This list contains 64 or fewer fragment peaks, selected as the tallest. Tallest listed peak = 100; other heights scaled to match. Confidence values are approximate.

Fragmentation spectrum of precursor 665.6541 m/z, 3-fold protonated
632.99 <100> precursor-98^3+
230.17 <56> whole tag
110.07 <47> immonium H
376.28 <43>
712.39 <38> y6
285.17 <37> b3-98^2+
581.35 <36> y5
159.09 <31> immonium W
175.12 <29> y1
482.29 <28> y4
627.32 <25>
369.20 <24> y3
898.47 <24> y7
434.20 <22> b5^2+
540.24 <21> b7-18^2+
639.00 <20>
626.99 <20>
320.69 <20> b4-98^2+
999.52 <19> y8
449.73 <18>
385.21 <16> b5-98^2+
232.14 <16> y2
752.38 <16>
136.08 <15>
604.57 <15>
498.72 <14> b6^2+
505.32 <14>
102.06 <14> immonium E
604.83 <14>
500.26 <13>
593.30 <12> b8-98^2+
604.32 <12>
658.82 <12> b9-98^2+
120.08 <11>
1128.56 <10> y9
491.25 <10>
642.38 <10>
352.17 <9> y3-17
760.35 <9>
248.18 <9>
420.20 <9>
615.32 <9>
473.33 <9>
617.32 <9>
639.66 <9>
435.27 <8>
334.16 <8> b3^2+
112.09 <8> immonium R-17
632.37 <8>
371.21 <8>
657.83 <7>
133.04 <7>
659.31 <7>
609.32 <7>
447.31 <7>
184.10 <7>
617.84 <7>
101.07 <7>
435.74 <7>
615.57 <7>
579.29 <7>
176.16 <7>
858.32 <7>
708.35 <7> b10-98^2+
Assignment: (+229.16)-RNS(+79.97)AEETWMVIHGR
Confidence in the match: 0.99
Modified residues: a TMT 6/10/11-plex tag on the N-terminus and phosphorylation on S3; Chemical formula: C79[13C]4H133N25[15N]O27PS; Monoisotopic mass: 1993.9396 Da; Precursor error: +0.4 ppm; Intensity explained: 60%; Cleavages seen: 10 of 13; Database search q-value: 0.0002; Protein: Cytochrome b5 type B (Cyb5b, Q9CQX2); Residues: 31-44; Precursor neutral mass: 1993.940 Da; Order taken from the database: R1-S3, A4-E5

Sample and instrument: Organism: Mus musculus. Sample conditions: material: liver; extract: phosphopeptides (IMAC enrichment). Protease for the digest: trypsin. Instrument = Q Exactive Plus; fragmentation = HCD.